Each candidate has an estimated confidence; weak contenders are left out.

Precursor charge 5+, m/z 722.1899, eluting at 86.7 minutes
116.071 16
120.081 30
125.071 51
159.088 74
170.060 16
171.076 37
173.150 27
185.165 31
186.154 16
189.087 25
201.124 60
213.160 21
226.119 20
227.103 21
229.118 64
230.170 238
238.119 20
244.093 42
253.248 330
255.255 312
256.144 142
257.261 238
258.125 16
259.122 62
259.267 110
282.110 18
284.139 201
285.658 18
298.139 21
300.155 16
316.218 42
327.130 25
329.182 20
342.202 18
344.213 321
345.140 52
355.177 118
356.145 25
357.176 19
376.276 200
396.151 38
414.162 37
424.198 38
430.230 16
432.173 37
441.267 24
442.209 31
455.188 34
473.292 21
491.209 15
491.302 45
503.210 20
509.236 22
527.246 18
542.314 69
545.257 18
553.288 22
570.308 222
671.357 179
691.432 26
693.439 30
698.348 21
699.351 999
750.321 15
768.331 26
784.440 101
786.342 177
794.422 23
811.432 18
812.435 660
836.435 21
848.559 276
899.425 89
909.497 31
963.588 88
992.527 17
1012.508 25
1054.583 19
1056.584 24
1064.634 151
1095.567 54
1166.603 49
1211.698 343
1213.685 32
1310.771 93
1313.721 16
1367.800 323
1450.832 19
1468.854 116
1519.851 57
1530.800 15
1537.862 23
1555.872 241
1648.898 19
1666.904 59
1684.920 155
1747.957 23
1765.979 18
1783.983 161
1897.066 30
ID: [TMT6plex]-NPEEIPWASTGADIIVESTGVFTDK[TMT6plex]DK[TMT6plex], probability 99%
Error: +1.6 ppm | Matched intensity: 71% | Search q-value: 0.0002 | Precursor neutral mass: 3605.913 Da | Order taken from the database: P6-W7, S9-I14, S18-T19
Annotated peaks: 120.081 -> immonium F, 171.076 -> internal ST-H2O, 185.165 -> internal IV-CO, 189.087 -> internal ST, 201.124 -> internal DI-CO, 213.160 -> internal IV, 227.103 -> internal PE, 229.118 -> internal DI, 230.170 -> cleaved tag, 244.093 -> internal GAD, 256.144 -> internal PW-CO, 258.125 -> internal WA, 284.139 -> internal PW, 300.155 -> internal ADI, 316.218 -> a1, 342.202 -> internal DII, 344.213 -> b1, 345.140 -> internal TGAD, 355.177 -> internal PWA, 356.145 -> internal PEE, 357.176 -> internal GADI, 376.276 -> y1, 441.267 -> b2, 442.209 -> internal PWAS, 473.292 -> y2-H2O, 491.302 -> y2, 542.314 -> a3, 570.308 -> b3, 671.357 -> a4, 699.351 -> b4, 784.440 -> a5, 794.422 -> b5-H2O, 812.435 -> b5, 848.559 -> y3, 963.588 -> y4, 1054.583 -> y15-NH3++, 1064.634 -> y5, 1095.567 -> b7, 1166.603 -> b8, 1211.698 -> y6, 1310.771 -> y7, 1367.800 -> y8, 1450.832 -> y9-H2O, 1537.862 -> y10-H2O, 1555.872 -> y10, 1666.904 -> y11-H2O, 1684.920 -> y11, 1765.979 -> y12-H2O, 1783.983 -> y12, 1897.066 -> y13

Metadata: Sampled organism(s): Lathyrus oleraceus subsp. oleraceus. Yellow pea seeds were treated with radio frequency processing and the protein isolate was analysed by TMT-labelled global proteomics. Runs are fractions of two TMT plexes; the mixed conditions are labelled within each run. Sample conditions: material: seed protein isolate. Digestion was done with trypsin. For these measurements the instrument was Q Exactive.